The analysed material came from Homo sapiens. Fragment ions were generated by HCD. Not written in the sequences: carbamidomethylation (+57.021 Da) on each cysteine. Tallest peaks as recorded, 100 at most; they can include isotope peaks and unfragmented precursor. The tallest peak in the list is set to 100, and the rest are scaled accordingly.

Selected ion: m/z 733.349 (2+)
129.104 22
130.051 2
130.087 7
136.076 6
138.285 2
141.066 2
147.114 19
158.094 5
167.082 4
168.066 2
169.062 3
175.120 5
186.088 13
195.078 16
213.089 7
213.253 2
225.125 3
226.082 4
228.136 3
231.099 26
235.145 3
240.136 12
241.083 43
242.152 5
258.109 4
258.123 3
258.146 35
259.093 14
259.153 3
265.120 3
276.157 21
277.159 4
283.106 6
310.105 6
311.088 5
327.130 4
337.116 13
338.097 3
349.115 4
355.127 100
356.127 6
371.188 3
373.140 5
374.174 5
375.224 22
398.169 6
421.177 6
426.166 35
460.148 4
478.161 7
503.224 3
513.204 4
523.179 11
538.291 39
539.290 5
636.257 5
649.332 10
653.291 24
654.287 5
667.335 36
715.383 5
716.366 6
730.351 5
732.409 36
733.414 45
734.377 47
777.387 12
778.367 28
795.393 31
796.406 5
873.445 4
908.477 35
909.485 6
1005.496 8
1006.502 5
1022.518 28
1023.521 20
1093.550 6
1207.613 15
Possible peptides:
* EENANLQEYVEK, confident
Modifications: none | Molecular formula: C62H96N16O25 | Theoretical neutral mass: 1464.6733 Da | Backbone bonds with an ion: 10 of 11 | Source protein: Microtubule-associated tumor suppressor candidate 2 (MTUS2, Q5JR59) | Position in protein: 1303-1314 | Measured neutral mass: 1464.683 Da
What each peak is: 129.104 y1-H2O, 130.087 y1-NH3, 136.076 immonium Y, 147.114 y1, 158.094 internal NA-CO, 186.088 internal NA, 228.136 internal NL, 231.099 a2, 241.083 b2-H2O, 242.152 internal LQ, 258.109 internal QE, 258.146 y2-H2O, 259.093 b2, 276.157 y2, 277.159 y2 iso1, 355.127 b3-H2O, 373.140 b3, 375.224 y3, 421.177 internal QEY, 426.166 b4-H2O, 538.291 y4, 539.290 y4 iso1, 649.332 y5-H2O, 653.291 b6-H2O, 667.335 y5, 777.387 y6-H2O, 778.367 y6-NH3, 795.393 y6, 908.477 y7, 909.485 y7 iso1, 1005.496 y8-NH3, 1006.502 y8-NH3 iso1, 1022.518 y8, 1023.521 y8 iso1, 1093.550 y9, 1207.613 y10